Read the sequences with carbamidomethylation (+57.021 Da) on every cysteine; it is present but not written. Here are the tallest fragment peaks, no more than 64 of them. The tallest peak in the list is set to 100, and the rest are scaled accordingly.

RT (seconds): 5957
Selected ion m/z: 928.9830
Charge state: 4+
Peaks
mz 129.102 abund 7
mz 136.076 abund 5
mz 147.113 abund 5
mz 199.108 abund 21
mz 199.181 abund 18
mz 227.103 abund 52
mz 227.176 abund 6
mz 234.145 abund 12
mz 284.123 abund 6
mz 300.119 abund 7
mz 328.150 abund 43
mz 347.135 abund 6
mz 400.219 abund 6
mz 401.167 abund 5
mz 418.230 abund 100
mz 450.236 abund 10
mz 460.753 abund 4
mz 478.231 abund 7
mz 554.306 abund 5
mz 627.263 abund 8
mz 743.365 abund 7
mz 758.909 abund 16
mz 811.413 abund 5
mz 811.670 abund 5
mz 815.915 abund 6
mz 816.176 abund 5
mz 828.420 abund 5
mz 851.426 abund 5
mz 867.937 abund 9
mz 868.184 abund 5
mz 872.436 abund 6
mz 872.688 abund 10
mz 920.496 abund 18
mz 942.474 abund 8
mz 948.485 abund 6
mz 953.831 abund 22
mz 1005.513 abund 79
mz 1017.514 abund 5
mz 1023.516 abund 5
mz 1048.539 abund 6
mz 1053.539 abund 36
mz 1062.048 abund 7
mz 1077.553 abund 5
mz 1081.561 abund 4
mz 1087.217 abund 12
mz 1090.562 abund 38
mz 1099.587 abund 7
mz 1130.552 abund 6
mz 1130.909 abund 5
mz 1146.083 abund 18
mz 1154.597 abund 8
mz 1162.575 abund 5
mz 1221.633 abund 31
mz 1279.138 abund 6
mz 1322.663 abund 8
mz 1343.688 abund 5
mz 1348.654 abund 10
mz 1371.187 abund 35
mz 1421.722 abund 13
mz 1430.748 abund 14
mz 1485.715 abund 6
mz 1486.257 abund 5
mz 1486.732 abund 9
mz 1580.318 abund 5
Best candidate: LLPETPSDPFAIWQ(deam)ITDRDYRPQVGVIADPSSK
Reliability: uncertain
Lower-ranked matches: LLPETPSDPFAIWQITDRDYRPQVGVIADPSSK selected as M+1 (outside chance); LLPETPSDPFAIWQITDRDYRPQ(deam)VGVIADPSSK (outside chance)
Identified fragments, assuming the first: 129.102 = y1-18 | 136.076 = immonium Y | 147.113 = y1 | 199.181 = a2 | 227.176 = b2 | 234.145 = y2 | 284.123 = internal ADP | 300.119 = internal PSD | 328.150 = internal PET | 400.219 = y4-18 | 401.167 = internal TPSD | 418.230 = y4 | 627.263 = internal PETPSD | 758.909 = y14^2+ | 811.413 = y21^3+ | 872.436 = y31^4+ | 872.688 = y31^4+ isotope | 1130.552 = y30^3+ | 1371.187 = b23^2+ | 1421.722 = y25-18^2+ | 1430.748 = y25^2+

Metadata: Source species: Mus musculus. Sample details: material: extracellular matrix deposited by neonatal dermal fibroblasts; genotype: wild type; extract: decellularized matrix, urea solubilized, deglycosylated, Lys-C/trypsin digest. Proteins were cut into peptides with trypsin. Acquisition was done on LTQ Orbitrap Velos.